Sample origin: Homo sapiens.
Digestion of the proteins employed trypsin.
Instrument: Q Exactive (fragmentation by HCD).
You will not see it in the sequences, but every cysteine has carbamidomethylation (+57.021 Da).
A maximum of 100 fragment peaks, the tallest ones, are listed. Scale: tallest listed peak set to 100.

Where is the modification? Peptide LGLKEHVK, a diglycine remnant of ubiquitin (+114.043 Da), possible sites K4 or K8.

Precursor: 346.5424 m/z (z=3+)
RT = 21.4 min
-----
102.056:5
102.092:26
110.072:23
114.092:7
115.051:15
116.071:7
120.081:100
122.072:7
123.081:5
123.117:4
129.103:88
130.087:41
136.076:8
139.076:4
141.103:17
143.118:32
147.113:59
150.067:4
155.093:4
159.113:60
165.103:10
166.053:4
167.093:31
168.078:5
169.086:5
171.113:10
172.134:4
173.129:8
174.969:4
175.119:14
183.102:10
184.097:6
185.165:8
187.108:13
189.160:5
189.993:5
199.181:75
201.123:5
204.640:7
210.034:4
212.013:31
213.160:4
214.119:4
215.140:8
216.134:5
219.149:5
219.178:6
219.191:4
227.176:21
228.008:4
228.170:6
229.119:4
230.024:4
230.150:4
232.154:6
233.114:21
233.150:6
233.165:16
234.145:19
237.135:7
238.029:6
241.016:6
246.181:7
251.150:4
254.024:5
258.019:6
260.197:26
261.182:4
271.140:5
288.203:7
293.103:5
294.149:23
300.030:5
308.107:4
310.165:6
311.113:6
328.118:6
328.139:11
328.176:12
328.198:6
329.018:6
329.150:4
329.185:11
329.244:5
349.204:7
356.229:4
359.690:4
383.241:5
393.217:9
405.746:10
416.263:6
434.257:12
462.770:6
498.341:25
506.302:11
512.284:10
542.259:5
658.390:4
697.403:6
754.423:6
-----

y1+ at 147.113, y2+ at 246.181 and y4+ at 512.284 can be explained by K4 but not by K8. The modification is placed on K4, which gives LGLK(gg)EHVK.

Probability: 99%
Annotation:
147.113 → y1+
246.181 → y2+
383.241 → y3+
512.284 → y4+
754.423 → y5+
434.257 → y6++
462.770 → y7++
171.113 → b2+
129.103 → y1-H2O+
130.087 → y1-NH3+
228.170 → y2-H2O+
143.118 → a2+
102.056 → immonium E
110.072 → immonium H